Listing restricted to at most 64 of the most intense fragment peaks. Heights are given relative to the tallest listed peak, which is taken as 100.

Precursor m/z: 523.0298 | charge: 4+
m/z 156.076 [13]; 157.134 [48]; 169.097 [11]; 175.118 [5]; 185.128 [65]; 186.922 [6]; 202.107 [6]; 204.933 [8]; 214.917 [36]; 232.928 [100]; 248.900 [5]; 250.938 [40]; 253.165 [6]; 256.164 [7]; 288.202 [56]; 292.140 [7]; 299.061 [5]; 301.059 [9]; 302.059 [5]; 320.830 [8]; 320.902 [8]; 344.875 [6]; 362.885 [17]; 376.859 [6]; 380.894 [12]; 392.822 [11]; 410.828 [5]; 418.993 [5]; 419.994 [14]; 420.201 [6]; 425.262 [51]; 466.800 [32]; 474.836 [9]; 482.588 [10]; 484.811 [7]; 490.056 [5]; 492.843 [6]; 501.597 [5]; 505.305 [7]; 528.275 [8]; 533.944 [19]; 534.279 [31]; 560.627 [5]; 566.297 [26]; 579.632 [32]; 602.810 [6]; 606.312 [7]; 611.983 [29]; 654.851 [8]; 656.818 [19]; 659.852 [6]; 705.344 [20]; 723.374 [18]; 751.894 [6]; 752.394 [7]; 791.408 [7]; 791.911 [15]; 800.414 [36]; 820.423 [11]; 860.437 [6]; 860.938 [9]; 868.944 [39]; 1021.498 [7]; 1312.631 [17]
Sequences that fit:
  LAAPPGHQLHRAHYDLRH (0.99)
Mods: none
Molecular formula: C93H141N33O23
Error: +1.1 ppm
Bonds covered: 10 of 17
Observed mass: 2088.090 Da
Order not fixed by the main ion series: L1-A2, Q8-L9, R11-D15, L16-R17
Peak identities:
156.08,y1
157.13,a2
185.13,b2
256.16,b3
292.14,internal PGH
420.20,internal PGHQ
425.26,y3
482.59,y11+++
528.28,y12+++
534.28,y8++
579.63,y14+++
602.81,y9++
611.98,y15+++
723.37,y11++
791.91,y12++
820.42,y13++
860.44,y14-NH3++
860.94,y14-NH3++ 13C
868.94,y14++

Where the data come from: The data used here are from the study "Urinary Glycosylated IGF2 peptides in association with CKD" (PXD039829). Derived from Homo sapiens. Sample conditions: material: urine; method: CE-MS/MS, Orbitrap Velos, positive mode, HCD. Proteolytic digestion was not part of the sample preparation.